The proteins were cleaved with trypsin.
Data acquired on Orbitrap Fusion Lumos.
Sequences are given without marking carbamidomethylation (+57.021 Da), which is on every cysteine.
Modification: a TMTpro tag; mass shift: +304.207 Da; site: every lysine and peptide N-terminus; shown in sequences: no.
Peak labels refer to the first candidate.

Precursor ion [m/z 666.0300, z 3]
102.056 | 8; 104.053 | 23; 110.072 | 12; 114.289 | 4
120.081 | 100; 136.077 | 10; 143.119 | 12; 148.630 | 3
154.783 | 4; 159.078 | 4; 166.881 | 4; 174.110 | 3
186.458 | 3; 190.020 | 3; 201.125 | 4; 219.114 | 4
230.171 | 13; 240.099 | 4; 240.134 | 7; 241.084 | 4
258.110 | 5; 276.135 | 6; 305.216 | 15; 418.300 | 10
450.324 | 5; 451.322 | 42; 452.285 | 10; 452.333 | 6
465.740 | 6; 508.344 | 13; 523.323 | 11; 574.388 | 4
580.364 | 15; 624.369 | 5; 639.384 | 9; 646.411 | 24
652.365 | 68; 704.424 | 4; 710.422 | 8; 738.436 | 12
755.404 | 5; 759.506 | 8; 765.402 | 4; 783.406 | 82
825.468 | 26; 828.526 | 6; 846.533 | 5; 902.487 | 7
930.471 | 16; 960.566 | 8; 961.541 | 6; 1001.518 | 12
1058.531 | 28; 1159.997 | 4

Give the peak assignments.
y1+ +K 451.322, y2+ +E 580.364, y4+ +AS 738.436, y5+ +S 825.468, b1+ +F 452.285, b2+ +A 523.323, b3+ +E 652.365, b4+ +M 783.406, b5+ +F 930.471, b6+ +A 1001.518, b7+ +G 1058.531, b4-H2O+ 765.402, a3+ 624.369, internal-SA 159.078, internal-IS 201.125, internal-FA 219.114, internal-FAG 276.135, imm E 102.056, imm M 104.053, imm F 120.081, whole tag 305.216

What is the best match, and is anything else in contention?
FAEMFAGISASEK
ID confidence: 99%
Looks chimeric with: ILDISNVDLAMGK/3 at m/z 666.39, with y2+ 508.344, y3+ 639.384, b3+ 646.411, y4+ 710.422, b5+ 846.533, b6+ 960.566